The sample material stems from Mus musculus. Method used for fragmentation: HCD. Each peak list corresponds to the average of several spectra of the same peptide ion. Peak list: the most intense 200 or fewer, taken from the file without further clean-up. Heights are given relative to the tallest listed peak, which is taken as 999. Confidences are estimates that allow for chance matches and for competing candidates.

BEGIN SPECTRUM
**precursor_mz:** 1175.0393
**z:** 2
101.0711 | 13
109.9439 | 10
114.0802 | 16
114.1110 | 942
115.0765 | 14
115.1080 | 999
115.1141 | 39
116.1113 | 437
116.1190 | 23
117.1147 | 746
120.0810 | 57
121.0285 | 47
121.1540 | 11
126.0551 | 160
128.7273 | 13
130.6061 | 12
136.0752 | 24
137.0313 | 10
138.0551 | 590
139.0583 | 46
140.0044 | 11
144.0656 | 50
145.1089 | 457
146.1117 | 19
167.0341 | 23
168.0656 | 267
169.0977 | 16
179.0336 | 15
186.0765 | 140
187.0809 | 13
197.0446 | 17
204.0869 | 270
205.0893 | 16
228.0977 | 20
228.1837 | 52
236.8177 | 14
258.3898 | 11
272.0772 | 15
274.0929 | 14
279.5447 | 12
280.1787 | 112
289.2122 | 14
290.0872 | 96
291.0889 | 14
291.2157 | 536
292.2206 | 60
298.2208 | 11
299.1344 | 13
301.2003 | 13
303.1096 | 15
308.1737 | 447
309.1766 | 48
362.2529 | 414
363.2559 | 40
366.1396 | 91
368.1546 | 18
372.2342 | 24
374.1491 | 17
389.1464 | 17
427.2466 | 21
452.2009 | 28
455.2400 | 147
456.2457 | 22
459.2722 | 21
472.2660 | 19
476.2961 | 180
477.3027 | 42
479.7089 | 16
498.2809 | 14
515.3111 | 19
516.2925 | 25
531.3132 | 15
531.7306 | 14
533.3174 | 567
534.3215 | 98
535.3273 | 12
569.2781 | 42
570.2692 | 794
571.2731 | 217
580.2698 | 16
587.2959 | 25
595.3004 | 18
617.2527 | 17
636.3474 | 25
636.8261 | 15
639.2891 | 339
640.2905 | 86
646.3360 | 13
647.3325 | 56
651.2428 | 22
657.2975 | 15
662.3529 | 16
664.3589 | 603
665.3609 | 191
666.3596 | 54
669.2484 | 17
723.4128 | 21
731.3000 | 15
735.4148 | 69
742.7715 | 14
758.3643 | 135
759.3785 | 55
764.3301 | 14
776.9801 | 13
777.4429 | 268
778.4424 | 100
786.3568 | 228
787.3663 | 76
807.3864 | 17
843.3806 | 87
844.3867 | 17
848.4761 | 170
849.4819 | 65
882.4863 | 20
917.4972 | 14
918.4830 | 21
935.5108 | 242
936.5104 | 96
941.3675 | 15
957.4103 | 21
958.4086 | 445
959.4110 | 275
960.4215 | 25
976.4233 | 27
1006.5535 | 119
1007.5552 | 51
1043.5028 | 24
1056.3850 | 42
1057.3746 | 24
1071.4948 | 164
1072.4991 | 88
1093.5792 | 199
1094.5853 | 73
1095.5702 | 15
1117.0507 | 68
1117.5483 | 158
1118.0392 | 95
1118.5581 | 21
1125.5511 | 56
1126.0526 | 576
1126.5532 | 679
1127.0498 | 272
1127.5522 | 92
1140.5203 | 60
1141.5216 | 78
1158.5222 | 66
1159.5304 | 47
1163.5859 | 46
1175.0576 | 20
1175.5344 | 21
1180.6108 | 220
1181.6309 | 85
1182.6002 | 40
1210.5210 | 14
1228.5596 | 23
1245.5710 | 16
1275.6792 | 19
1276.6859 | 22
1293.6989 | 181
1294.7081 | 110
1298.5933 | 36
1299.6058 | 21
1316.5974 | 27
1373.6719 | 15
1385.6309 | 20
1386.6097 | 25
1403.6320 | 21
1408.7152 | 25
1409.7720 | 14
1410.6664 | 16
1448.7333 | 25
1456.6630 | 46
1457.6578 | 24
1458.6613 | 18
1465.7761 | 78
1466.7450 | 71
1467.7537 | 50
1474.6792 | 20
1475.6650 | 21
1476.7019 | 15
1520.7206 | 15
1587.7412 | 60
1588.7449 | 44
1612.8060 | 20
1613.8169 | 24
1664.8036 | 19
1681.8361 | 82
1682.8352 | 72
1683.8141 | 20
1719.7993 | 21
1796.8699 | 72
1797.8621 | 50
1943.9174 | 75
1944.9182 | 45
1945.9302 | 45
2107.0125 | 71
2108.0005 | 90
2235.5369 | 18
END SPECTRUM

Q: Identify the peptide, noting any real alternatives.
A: {"(itraq4)-YFDS(ph)FGDLSSASAIMGNAK(itraq4)": "almost certain, 99%"}

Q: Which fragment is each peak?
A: 114.1110 = reporter, 115.1080 = reporter, 115.1141 = reporter, 116.1113 = reporter, 116.1190 = reporter, 117.1147 = reporter, 120.0810 = Imm-F, 136.0752 = Imm-Y, 145.1089 = tag ion, 146.1117 = tag ion M+1, 280.1787 = a1, 291.2157 = y1, 292.2206 = y1 M+1, 303.1096 = internal-MGN, 308.1737 = b1, 309.1766 = b1 M+1, 362.2529 = y2, 363.2559 = y2 M+1, 374.1491 = internal-MGNA, 427.2466 = a2, 455.2400 = b2, 456.2457 = b2 M+1, 459.2722 = y3-17, 476.2961 = y3, 477.3027 = y3 M+1, 515.3111 = y4-18, 516.2925 = y4-17, 533.3174 = y4, 534.3215 = y4 M+1, 535.3273 = y4 M+2, 570.2692 = b3, 571.2731 = b3 M+1, 639.2891 = b4-98, 640.2905 = b4-98 M+1, 664.3589 = y5, 665.3609 = y5 M+1, 666.3596 = y5 M+2, 777.4429 = y6, 778.4424 = y6 M+1, 786.3568 = b5-98, 787.3663 = b5-98 M+1, 843.3806 = b6-98, 844.3867 = b6-98 M+1, 848.4761 = y7, 849.4819 = y7 M+1, 917.4972 = y8-18, 918.4830 = y8-17, 935.5108 = y8, 936.5104 = y8 M+1, 958.4086 = b7-98, 959.4110 = b7-98 M+1, 960.4215 = b7-98 M+2, 1006.5535 = y9, 1007.5552 = y9 M+1, 1056.3850 = b7, 1057.3746 = b7 M+1, 1071.4948 = b8-98, 1072.4991 = b8-98 M+1, 1093.5792 = y10, 1094.5853 = y10 M+1, 1095.5702 = y10 M+2, 1126.0526 = precursor-98(2+), 1126.5532 = precursor-98(2+) M+1, 1127.0498 = precursor-98(2+) M+2, 1127.5522 = precursor-98(2+) M+3, 1158.5222 = b9-98, 1159.5304 = b9-98 M+1, 1163.5859 = y11-17, 1175.0576 = precursor(2+), 1180.6108 = y11, 1181.6309 = y11 M+1, 1275.6792 = y12-18, 1276.6859 = y12-18 M+1, 1293.6989 = y12, 1294.7081 = y12 M+1, 1316.5974 = b11-98, 1403.6320 = b12-98, 1408.7152 = y13, 1587.7412 = b14-98, 1588.7449 = b14-98 M+1, 1612.8060 = y15, 1613.8169 = y15 M+1, 1681.8361 = y16-98, 1682.8352 = y16-98 M+1, 1683.8141 = y16-98 M+2, 1796.8699 = y17-98, 1797.8621 = y17-98 M+1, 1943.9174 = y18-98, 1944.9182 = y18-98 M+1, 1945.9302 = y18-98 M+2

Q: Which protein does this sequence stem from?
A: Hemoglobin subunit beta-1 (Hbb-b1, P02088), residues 42 to 60.

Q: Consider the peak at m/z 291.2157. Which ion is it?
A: m/z 291.2157, ion y1, the last residue (K), charge 1+.